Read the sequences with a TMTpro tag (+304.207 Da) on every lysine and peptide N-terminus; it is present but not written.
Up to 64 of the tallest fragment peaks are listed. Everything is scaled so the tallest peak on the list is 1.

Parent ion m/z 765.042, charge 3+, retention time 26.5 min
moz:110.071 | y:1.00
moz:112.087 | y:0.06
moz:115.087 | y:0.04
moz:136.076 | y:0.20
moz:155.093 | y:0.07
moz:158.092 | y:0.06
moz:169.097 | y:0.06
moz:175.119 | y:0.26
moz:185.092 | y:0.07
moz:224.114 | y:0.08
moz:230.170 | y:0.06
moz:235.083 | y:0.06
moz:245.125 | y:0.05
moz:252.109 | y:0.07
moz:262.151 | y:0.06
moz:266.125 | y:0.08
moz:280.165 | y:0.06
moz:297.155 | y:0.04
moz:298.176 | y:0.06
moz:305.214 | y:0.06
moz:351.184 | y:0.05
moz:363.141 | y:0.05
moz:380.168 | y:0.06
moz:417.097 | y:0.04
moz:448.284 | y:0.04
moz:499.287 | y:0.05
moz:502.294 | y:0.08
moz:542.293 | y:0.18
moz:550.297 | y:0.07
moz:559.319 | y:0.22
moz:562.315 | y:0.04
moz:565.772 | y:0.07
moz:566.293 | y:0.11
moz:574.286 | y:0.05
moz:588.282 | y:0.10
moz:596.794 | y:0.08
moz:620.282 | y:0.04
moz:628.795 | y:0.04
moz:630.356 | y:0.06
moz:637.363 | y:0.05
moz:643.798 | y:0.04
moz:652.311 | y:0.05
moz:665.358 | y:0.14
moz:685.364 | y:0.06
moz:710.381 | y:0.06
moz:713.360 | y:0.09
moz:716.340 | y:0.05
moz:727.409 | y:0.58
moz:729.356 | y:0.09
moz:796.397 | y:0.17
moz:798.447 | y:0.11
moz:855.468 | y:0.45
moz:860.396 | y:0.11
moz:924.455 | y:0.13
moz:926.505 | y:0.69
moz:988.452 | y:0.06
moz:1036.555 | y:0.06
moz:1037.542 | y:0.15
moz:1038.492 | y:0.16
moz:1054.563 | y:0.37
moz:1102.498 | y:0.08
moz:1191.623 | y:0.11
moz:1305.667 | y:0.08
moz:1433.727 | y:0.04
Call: M(ox)NYMQNHQAGAPAPSLSR (about even, 60%); else MNYM(ox)QNHQAGAPAPSLSR (about even, 40%)
These differ only in where the modification sits.
Protein: Chromodomain-helicase-DNA-binding protein 8 (CHD8, Q9HCK8)
Residues: 1962-1979
Annotation, taking the likeliest candidate: 175.119: y1; 262.151: y2; 559.319: y5; 280.165: y5++; 630.356: y6; 727.409: y7; 798.447: y8; 855.468: y9; 926.505: y10; 1054.563: y11; 1191.623: y12; 1305.667: y13; 1433.727: y14; 566.293: b2; 729.356: b3; 860.396: b4; 988.452: b5; 1102.498: b6; 620.282: b7++; 158.092: y1-NH3; 245.125: y2-NH3; 542.293: y5-NH3; 710.381: y7-NH3; 1036.555: y11-H2O; 1037.542: y11-NH3; 502.294: b2-CH4SO; 665.358: b3-CH4SO; 796.397: b4-CH4SO; 924.455: b5-CH4SO; 169.097: internal-AP; 185.092: internal-PS; 224.114: internal-NH-CO; 252.109: internal-NH; 266.125: internal-HQ; 297.155: internal-AGAP; 298.176: internal-PSL; 380.168: internal-QNH; 110.071: immonium H; 112.087: immonium R-NH3; 136.076: immonium Y; 305.214: intact tag

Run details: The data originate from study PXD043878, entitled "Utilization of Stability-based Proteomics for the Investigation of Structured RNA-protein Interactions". Sample source (organism): Homo sapiens. Sample conditions: strain: LNCaP; material: nuclear lysate. The proteins underwent trypsin digestion. MS/MS on Orbitrap Exploris 480, fragmentation by HCD.